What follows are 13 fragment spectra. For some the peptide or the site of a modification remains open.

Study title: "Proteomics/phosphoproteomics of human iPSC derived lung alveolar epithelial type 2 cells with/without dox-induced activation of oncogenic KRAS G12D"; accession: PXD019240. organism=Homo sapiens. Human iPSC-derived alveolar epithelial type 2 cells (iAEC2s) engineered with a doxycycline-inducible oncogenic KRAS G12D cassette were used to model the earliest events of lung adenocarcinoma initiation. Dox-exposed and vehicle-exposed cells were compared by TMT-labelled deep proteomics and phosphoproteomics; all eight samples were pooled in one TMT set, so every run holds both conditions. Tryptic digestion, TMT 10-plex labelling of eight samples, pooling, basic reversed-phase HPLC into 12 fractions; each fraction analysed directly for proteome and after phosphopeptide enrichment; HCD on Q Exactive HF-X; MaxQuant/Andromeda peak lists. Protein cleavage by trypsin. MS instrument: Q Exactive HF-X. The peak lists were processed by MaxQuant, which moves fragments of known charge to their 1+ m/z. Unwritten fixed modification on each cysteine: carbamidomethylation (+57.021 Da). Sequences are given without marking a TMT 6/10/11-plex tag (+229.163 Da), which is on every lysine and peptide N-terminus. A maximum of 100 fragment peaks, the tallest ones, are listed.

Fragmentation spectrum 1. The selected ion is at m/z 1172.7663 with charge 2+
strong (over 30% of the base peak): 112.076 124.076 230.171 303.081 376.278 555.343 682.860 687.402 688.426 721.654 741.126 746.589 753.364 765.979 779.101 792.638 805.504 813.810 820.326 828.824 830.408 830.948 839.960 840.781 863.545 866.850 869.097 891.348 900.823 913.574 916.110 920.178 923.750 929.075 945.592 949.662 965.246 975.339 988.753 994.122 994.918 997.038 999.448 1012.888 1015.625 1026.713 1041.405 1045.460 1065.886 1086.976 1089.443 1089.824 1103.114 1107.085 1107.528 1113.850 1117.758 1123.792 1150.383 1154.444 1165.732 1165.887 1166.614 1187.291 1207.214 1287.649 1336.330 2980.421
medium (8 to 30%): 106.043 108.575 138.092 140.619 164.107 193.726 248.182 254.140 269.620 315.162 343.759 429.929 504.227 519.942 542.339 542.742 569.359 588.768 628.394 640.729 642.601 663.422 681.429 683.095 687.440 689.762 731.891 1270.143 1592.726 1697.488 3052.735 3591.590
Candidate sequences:
1. TGVIKAARLLLSSVTK (40%)
2. anything else (60%)
Matched peaks:
230.171  whole tag
376.278  y1+
663.422  y4+
863.545  y6+

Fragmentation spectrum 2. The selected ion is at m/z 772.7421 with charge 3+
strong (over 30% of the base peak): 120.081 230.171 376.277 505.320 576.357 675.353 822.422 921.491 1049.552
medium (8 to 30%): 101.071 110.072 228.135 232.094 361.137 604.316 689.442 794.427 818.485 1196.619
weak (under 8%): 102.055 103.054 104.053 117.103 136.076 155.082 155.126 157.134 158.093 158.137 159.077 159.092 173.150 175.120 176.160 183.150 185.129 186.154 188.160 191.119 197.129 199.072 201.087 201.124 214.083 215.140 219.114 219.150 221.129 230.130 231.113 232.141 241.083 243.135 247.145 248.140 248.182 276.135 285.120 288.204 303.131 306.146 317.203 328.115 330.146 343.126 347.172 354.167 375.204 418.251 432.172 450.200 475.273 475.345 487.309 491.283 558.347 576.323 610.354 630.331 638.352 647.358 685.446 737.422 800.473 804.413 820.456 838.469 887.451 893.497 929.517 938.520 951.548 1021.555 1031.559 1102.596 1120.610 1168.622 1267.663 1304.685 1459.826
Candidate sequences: unknown

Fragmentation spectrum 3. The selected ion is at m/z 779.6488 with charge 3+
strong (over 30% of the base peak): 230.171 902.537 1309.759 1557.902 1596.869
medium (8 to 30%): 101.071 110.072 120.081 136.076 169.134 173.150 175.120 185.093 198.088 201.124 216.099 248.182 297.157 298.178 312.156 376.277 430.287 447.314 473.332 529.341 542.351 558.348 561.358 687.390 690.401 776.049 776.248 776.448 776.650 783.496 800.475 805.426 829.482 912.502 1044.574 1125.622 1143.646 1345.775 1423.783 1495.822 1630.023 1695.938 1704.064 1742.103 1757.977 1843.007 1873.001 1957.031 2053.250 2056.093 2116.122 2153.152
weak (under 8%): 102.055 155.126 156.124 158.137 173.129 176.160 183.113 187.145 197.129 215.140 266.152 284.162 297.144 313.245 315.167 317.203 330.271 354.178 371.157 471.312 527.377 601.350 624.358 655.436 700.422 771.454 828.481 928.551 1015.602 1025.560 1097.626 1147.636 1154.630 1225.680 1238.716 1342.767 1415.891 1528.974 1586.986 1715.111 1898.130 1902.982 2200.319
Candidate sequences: unknown

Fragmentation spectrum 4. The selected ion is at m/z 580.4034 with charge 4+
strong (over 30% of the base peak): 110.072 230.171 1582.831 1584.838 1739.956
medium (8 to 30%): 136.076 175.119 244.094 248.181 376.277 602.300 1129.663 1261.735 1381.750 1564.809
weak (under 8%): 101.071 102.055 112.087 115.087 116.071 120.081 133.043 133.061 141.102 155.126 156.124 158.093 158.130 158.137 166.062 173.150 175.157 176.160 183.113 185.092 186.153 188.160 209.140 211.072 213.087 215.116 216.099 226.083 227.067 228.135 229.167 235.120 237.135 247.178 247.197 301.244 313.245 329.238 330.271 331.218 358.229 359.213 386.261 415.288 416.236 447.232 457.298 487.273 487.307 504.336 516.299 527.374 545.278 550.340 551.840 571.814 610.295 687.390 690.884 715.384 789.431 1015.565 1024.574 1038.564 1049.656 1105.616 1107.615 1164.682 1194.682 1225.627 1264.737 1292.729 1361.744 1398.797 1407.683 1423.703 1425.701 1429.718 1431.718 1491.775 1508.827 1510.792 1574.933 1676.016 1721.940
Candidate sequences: none found

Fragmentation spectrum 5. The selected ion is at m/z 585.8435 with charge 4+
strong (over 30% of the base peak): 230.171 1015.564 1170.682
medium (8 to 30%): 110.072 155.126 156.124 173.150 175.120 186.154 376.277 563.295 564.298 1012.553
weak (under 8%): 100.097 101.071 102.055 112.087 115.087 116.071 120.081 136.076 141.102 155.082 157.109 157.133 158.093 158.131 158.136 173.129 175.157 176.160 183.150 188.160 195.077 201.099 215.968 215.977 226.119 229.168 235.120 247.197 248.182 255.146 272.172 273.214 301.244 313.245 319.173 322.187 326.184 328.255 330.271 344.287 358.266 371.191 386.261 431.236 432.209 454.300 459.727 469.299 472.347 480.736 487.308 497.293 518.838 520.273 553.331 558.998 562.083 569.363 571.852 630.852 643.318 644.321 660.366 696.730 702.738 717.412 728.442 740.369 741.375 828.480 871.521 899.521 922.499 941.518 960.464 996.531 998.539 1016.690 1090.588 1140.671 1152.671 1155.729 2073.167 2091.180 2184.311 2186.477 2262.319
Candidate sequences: no confident match

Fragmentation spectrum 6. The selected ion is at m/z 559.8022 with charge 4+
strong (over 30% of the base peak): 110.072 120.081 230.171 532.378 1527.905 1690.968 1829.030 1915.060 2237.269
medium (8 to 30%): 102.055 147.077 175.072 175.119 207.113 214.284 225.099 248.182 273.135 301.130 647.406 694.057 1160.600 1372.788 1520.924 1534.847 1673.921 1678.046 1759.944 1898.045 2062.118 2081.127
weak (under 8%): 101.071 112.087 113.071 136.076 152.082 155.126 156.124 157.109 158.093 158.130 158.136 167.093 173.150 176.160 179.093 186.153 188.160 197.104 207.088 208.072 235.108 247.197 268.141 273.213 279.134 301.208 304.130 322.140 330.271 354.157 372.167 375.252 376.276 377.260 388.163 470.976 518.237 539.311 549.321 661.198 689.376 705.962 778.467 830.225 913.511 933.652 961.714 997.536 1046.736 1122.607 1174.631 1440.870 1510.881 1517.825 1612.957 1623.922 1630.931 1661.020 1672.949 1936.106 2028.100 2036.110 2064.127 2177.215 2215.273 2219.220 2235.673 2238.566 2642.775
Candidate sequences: no peptide assigned

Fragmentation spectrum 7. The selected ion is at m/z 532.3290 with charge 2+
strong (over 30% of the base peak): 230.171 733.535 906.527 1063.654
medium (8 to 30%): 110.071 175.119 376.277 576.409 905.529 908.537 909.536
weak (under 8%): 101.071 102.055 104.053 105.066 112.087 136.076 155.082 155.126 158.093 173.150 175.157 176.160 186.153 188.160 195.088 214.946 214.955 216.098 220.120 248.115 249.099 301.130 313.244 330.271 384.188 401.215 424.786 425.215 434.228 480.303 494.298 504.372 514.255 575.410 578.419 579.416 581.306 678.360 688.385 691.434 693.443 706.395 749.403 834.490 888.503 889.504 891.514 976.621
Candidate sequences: unknown

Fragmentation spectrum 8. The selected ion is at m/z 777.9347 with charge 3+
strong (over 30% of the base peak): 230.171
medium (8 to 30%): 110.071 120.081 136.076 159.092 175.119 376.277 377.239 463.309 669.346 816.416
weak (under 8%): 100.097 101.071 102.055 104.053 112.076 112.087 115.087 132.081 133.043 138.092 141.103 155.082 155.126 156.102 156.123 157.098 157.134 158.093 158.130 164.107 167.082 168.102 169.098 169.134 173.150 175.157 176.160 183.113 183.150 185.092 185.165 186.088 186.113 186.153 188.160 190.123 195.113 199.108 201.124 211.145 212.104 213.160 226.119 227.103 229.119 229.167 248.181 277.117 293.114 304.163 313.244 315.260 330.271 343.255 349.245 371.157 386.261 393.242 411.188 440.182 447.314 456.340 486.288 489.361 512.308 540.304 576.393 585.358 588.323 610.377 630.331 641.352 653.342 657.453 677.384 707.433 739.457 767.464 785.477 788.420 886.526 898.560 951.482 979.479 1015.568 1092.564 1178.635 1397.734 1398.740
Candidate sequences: unassigned

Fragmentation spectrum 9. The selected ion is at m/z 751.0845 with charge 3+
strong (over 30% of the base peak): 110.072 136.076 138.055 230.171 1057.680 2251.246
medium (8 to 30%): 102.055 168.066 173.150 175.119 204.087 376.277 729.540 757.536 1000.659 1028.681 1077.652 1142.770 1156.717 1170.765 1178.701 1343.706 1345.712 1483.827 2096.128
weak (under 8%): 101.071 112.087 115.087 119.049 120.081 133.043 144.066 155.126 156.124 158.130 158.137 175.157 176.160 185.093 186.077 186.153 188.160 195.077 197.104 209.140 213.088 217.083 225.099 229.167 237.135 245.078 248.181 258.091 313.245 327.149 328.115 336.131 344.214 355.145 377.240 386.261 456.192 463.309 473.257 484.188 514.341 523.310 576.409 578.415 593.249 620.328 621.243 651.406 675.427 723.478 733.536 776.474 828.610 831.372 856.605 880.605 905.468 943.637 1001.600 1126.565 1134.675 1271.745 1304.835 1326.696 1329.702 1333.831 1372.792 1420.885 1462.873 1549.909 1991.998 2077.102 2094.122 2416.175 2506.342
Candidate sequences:
1. NEENDSSLKTGLEK (90%)
Calculated mass: 2250.2312 Da
Precursor error: +0.2 ppm
Intensity explained: 23%
Cleavages seen: 6 of 13
Matched peaks:
102.055  imm(E)
230.171  whole tag
344.214  b1+
376.277  y1+
473.257  b2+
675.427  y4+
776.474  y5+
831.372  b5+
1420.885  y9+
2251.246  prec+

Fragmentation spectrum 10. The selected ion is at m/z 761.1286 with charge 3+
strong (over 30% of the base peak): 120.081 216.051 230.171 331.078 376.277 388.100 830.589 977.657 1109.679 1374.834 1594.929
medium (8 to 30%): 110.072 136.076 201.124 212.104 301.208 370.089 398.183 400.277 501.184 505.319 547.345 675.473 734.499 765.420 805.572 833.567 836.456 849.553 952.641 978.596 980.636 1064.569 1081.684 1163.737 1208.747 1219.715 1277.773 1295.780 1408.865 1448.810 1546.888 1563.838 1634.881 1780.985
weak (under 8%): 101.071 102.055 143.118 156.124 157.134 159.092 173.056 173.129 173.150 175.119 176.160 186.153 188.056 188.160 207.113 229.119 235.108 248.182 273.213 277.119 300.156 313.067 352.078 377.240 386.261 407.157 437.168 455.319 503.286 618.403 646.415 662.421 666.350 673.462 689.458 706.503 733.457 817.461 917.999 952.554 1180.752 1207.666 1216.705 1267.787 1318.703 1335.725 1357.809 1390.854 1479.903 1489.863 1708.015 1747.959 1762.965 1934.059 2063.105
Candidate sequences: unknown

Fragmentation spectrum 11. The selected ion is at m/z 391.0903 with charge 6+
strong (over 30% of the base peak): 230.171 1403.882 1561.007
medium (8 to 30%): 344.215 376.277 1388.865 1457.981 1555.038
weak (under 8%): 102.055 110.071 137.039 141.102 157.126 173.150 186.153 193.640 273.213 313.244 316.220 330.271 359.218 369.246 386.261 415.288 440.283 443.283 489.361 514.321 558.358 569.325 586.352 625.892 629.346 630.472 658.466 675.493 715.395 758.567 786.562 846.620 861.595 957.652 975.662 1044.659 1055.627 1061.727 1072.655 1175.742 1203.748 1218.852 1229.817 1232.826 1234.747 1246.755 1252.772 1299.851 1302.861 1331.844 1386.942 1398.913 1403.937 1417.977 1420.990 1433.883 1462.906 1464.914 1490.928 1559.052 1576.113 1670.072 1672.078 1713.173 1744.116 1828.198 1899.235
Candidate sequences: unassigned

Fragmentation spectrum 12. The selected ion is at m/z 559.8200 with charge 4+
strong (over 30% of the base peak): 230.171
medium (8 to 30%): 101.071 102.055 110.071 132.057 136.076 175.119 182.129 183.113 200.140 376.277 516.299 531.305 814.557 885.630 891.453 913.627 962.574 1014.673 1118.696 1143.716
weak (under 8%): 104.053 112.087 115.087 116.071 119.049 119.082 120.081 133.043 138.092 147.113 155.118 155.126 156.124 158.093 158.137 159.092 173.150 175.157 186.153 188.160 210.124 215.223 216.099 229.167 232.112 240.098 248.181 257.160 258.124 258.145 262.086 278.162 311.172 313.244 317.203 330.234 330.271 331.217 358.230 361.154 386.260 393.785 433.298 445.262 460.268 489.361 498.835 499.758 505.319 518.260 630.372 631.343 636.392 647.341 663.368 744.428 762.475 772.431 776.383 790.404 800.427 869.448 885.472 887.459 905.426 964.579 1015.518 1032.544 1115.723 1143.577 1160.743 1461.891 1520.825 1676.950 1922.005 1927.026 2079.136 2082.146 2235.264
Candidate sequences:
1. SQAMEELKAEREK (90%)
Calculated mass: 2235.2502 Da
Precursor error: +0.3 ppm
Intensity explained: 26%
Cleavages seen: 9 of 12
Matched peaks:
101.071  imm(Q)
102.055  imm(E)
104.053  imm(M)
112.087  imm(R-NH3)
230.171  whole tag
317.203  b1+
331.217  y3++
376.277  y1+
445.262  b2+
505.319  y2+
516.299  b3+
647.341  b4+
776.383  b5+
905.426  b6+

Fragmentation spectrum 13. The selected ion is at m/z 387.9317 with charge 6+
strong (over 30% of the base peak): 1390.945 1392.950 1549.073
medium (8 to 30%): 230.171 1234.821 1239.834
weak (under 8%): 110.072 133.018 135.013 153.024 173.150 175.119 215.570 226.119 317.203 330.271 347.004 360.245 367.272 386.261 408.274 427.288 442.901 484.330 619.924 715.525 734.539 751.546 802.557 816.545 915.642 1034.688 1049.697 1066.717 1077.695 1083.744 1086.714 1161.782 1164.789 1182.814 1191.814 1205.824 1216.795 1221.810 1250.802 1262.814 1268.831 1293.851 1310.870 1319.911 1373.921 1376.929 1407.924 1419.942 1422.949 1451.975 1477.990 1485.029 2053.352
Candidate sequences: none found